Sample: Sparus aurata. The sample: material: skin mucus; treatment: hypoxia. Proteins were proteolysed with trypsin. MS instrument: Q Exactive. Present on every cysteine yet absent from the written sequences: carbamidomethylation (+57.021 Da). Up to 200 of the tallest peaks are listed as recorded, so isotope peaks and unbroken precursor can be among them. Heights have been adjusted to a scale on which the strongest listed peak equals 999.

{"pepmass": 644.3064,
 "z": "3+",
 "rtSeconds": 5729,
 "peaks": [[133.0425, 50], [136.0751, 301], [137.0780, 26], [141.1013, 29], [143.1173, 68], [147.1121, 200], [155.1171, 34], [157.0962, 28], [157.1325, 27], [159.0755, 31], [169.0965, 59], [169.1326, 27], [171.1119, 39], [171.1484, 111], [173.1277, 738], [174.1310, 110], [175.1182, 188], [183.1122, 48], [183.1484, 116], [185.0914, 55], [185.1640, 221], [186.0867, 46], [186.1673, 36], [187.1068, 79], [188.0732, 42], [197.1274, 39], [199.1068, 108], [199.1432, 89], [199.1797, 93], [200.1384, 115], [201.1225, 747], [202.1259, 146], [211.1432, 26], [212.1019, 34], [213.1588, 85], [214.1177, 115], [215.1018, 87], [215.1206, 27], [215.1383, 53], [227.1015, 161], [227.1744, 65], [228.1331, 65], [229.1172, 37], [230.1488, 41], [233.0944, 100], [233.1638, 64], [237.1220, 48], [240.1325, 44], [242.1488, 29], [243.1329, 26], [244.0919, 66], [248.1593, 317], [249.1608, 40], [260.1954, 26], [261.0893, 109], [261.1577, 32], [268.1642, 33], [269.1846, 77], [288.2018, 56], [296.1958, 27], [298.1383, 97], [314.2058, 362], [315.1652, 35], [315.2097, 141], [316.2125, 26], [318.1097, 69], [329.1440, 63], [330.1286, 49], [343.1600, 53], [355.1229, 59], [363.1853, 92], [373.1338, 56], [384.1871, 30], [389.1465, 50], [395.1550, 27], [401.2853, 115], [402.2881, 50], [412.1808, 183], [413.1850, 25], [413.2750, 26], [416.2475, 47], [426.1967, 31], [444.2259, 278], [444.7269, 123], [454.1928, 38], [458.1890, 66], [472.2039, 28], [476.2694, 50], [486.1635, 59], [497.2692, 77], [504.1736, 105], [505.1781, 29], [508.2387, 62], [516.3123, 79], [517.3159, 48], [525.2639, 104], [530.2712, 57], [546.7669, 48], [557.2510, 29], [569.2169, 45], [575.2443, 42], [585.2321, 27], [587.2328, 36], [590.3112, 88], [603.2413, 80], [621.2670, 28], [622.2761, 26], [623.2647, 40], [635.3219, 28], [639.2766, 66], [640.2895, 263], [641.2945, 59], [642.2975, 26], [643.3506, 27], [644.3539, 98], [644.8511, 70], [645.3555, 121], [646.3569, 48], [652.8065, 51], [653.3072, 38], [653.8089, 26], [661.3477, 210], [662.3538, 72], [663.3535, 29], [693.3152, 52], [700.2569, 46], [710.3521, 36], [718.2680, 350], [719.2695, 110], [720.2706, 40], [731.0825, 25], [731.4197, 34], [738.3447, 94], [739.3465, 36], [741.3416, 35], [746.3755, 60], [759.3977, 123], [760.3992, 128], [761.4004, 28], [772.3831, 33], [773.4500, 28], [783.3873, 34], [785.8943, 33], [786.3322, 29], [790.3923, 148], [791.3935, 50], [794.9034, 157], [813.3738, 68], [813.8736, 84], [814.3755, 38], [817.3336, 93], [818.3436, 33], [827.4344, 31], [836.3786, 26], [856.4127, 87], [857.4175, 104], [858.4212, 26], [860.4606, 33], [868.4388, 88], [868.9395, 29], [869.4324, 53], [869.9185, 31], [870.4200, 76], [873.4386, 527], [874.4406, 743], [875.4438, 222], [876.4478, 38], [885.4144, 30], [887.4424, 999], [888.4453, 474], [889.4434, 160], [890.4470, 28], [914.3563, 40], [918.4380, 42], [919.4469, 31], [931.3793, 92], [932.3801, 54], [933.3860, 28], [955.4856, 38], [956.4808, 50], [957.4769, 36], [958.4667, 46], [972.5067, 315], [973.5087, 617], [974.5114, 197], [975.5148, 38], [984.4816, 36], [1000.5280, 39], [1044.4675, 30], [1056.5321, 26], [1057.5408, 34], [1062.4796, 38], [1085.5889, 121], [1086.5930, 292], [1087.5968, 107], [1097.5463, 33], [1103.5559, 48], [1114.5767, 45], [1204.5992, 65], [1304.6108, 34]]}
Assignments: y1 +K = 147.1121, y2 +T = 248.1593, y3 +D = 363.1853, y4 +I = 476.2694, y5 +N = 590.3112, y6 +A = 661.3477, y7 +E = 790.3923, y8 +P = 887.4424, y8 2+ = 444.2259, y9 +L = 1000.5280, y10 +N = 1114.5767, b2 +ME = 261.0893, b3 +G = 318.1097, b4 +A = 389.1465, b5 +D = 504.1736, b6 +V = 603.2413, b7 +D = 718.2680, b8 +V = 817.3336, b9 +N = 931.3793, b10 +L = 1044.4675, y2-H2O = 230.1488, y7-H2O = 772.3831, y8-NH3 = 870.4200, y10-NH3 = 1097.5463, b5-H2O = 486.1635, b6-H2O = 585.2321, b7-H2O = 700.2569, b9-NH3 = 914.3563, a2 = 233.0944, a6 = 575.2443, internal GAD = 244.0919, internal PEA = 298.1383, internal DVN = 329.1440, internal DVD = 330.1286, internal NID = 343.1600, internal EGAD = 373.1338, internal PEAN = 412.1808, internal PEANI = 525.2639, internal PEANID = 640.2895, y2 iso1 = 249.1608, internal PEAN iso1 = 413.1850, y8 2+ iso1 = 444.7269, b5 iso1 = 505.1781, internal PEANID iso1 = 641.2945, internal PEANID iso2 = 642.2975, y6 iso1 = 662.3538, y6 iso2 = 663.3535, b7 iso1 = 719.2695, b7 iso2 = 720.2706, y7 iso1 = 791.3935, b8 iso1 = 818.3436, y8 iso1 = 888.4453, y8 iso2 = 889.4434, y8 iso3 = 890.4470, b9 iso1 = 932.3801, b9 iso2 = 933.3860
Match: MEGADVDVNLPEANIDTK 99%
Modified residues: none
Formula: C80H131N21O32S
Monoisotopic mass: 1929.8990 Da
Error: -0.8 ppm
Matched intensity: 33%
Organism: Sparus aurata